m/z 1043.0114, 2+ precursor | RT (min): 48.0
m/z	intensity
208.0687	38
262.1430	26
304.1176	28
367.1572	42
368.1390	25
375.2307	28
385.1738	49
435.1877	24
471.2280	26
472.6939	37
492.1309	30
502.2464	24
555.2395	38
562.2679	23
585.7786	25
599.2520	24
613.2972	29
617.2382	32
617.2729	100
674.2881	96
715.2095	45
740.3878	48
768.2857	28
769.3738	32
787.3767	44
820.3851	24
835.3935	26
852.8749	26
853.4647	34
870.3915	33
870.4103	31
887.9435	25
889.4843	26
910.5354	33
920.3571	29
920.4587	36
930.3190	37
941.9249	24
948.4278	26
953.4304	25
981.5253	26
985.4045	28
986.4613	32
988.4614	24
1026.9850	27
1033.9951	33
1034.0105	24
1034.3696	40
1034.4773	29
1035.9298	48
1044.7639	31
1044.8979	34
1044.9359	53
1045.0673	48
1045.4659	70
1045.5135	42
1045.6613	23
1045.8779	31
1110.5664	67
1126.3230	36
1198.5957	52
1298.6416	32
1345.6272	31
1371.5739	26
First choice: LSDTAEGITSEQITYTLSR
Est. probability: 99%
Modifications: none
Elemental formula: C88H145N23O35
Calculated mass: 2084.0273 Da
Error: -9.2 ppm
Fragment ions:
b6: 617.2729
b7: 674.2881
y9: 1110.5664
y6: 740.3878
b8: 787.3767
y7: 853.4647
b8-H2O: 769.3738
y18++: 986.4613
y11: 1298.6416
b13: 1345.6272
b9-H2O: 870.4103
precursor-NH3++: 1034.4773
y3: 375.2307
y8: 981.5253
y2: 262.1430
b6-H2O: 599.2520
precursor-H2O++: 1034.0105

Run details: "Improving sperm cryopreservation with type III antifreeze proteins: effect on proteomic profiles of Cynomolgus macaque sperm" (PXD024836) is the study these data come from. Digestion was done with trypsin. Recorded on timsTOF Pro.